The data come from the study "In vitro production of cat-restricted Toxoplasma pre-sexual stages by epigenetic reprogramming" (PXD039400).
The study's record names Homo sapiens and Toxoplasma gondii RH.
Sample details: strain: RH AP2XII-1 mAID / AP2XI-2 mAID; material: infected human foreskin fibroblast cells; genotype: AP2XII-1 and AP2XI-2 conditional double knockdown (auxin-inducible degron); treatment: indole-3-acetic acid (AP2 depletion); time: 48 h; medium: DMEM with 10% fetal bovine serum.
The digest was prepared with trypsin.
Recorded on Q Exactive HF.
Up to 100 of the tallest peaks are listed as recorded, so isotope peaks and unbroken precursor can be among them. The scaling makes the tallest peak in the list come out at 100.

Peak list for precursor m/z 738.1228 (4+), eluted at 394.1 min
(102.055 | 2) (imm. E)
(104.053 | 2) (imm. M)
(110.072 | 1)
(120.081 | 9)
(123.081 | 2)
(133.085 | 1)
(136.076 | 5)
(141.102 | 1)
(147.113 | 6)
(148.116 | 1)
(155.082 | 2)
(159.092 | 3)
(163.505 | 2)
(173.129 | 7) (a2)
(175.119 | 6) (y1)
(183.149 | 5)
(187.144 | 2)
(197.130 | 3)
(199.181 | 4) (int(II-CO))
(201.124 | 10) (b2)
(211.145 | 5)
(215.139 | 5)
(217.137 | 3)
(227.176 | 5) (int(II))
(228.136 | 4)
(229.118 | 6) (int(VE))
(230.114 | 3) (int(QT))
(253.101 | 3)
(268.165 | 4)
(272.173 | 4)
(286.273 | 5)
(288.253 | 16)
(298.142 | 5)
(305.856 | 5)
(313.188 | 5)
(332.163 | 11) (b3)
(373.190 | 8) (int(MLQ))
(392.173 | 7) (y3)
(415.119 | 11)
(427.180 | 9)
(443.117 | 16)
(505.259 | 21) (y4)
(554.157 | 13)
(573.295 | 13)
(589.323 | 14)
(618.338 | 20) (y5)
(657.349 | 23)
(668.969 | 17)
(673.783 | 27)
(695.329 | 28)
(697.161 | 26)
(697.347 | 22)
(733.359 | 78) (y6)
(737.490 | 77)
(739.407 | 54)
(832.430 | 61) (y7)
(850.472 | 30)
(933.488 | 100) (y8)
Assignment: SLMLQIIETVESGAEDTAQTVDILC(cam)GR
ID confidence: fairly confident
Modified residues: carbamidomethylation on C25
Formula: C123H209N33O46S2
Theoretical neutral mass: 2948.4471 Da
Error: +5.1 ppm
Bond coverage: 9 of 26
Precursor neutral mass: 2948.462 Da
Stretches of unproven order: S1-L2, L4-Q19, C25-G26